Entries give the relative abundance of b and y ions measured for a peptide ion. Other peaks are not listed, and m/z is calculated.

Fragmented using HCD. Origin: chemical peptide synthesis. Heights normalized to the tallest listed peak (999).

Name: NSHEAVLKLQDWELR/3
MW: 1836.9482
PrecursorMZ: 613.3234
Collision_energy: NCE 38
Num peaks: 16
175.1190 519 y1
288.2030 769 y2
339.1411 210 b3
417.2456 150 y3
468.1837 260 b4
539.2208 490 b5
544.2984 60 y8++
600.8404 40 y9++
603.3250 999 y4
638.2892 410 b6
718.3519 769 y5
751.3734 160 b7
846.4105 929 y6
959.4945 859 y7
1087.5895 330 y8
1200.6736 150 y9

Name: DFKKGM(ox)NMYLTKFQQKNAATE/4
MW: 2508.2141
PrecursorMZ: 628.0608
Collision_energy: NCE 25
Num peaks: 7
148.0604 749 y1
249.1081 999 y2
633.3203 250 y6
689.8699 500 y12++
749.7135 500 y19+++
754.3784 250 b19+++
771.4016 749 y13++

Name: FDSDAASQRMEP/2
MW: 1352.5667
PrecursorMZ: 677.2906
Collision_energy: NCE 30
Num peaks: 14
263.1026 569 b2
350.1347 110 b3
376.1537 30 y3
465.1616 140 b4
532.2548 260 y4
536.1987 120 b5
607.2358 70 b6
660.3134 250 y5
747.3454 999 y6
818.3825 909 y7
889.4196 529 y8
1004.4466 300 y9
1091.4786 589 y10
1206.5055 210 y11

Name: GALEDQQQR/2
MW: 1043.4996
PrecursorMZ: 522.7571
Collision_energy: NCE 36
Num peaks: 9
129.0659 60 b2
175.1190 440 y1
242.1499 80 b3
303.1775 160 y2
431.2361 170 y3
559.2947 579 y4
674.3217 999 y5
803.3642 779 y6
916.4483 200 y7

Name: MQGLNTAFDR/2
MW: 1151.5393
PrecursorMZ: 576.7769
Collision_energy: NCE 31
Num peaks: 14
175.1190 160 y1
260.1064 240 b2
290.1459 20 y2
317.1278 170 b3
430.2119 10 b4
437.2143 80 y3
508.2514 140 y4
511.2567 30 y9++
544.2548 40 b5
609.2991 150 y5
723.3420 310 y6
836.4261 110 y7
893.4476 999 y8
1021.5061 90 y9

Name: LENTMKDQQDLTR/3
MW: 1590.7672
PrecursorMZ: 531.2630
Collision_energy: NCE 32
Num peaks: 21
175.1190 130 y1
243.1339 509 b2
276.1666 120 y2
357.1768 40 b3
389.2507 280 y3
458.2245 10 b4
502.2620 360 y8++
504.2776 300 y4
567.7822 370 y9++
618.3061 350 y10++
632.3362 200 y5
658.8112 50 b11++
675.3275 999 y11++
739.8488 470 y12++
760.3948 280 y6
832.3869 20 b7
875.4218 699 y7
960.4455 20 b8
1003.5167 380 y8
1134.5571 140 y9
1235.6049 20 y10

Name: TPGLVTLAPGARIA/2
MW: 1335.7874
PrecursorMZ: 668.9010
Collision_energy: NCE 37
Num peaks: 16
199.1077 200 b2
203.1390 30 y2
256.1292 500 b3
359.2401 20 y3
369.2133 270 b4
468.2816 90 b5
487.2987 40 y5
569.3293 20 b6
584.3515 749 y6
655.3886 440 y7
768.4727 350 y8
869.5203 999 y9
968.5887 629 y10
1081.6729 90 y11
1138.6942 240 y12
1235.7471 20 y13

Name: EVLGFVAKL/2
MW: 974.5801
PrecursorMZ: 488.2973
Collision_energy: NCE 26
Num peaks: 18
132.1019 80 y1
229.1183 360 b2
260.1969 220 y2
289.1891 40 y5++
317.6998 10 y6++
331.2340 260 y3
342.2024 30 b3
374.2418 240 y7++
399.2238 20 b4
423.7760 10 y8++
430.3024 400 y4
546.2922 20 b5
577.3708 250 y5
634.3923 999 y6
645.3607 20 b6
716.3978 40 b7
747.4763 819 y7
846.5447 30 y8

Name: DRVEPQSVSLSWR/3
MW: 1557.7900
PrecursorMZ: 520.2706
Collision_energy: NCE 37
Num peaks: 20
175.1190 170 y1
250.6268 20 b4++
272.1353 60 b2
299.1532 40 b5++
361.1983 70 y2
363.1825 30 b6++
371.2037 90 b3
406.6985 40 b7++
448.2303 330 y3
456.2327 10 b8++
500.2463 809 b4
561.3143 230 y4
597.2991 90 b5
648.3464 999 y5
725.3577 190 b6
747.4148 140 y6
812.3897 160 b7
834.4468 240 y7
911.4581 20 b8
962.5054 10 y8

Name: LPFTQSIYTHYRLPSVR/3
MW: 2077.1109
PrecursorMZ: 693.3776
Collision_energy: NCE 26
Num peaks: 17
175.1190 65 y1
211.1441 217 b2
358.2125 130 b3
459.2602 65 b4
514.2934 22 y8++
564.8173 43 y9++
587.3188 87 b5
646.3489 196 y10++
674.3508 65 b6
702.8909 152 y11++
746.4070 565 y12++
810.4363 413 y13++
810.9303 304 b13++
860.9601 825 y14++
934.4943 999 y15++
952.5069 22 b16++
983.0207 261 y16++

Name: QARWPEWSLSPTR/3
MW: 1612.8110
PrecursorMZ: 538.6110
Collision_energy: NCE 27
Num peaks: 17
175.1190 133 y1
356.2041 67 b3
373.2194 466 y3
384.6930 67 b6++
423.7271 67 y7++
460.2514 999 y4
477.7327 133 b7++
521.2487 200 b8++
542.2834 67 b4
573.3355 666 y5
660.3675 932 y6
707.8649 67 y11++
743.3835 67 y12++
768.3787 599 b6
846.4468 333 y7
954.4581 67 b7
1041.4901 67 b8

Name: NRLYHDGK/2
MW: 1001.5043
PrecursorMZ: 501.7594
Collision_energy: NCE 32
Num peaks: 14
147.1128 200 y1
204.1343 999 y2
271.1513 110 b2
319.1612 430 y3
342.6824 210 b5++
384.2354 110 b3
400.1959 709 b6++
428.7067 370 b7++
456.2201 160 y4
547.2987 450 b4
619.2834 60 y5
684.3576 450 b5
732.3675 80 y6
799.3846 979 b6

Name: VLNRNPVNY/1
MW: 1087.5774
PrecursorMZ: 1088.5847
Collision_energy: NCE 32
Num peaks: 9
213.1598 130 b2
296.1241 210 y2
483.3038 899 b4
492.2453 559 y4
597.3467 999 b5
606.2882 200 y5
793.4679 120 b7
876.4323 120 y7
907.5108 579 b8

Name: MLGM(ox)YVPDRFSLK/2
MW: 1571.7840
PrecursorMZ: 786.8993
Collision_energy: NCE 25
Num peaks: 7
147.1128 143 y1
650.3984 285 y5
664.8370 285 y11++
711.3204 285 b6
862.4781 999 y7
961.5466 285 y8
1124.6099 143 y9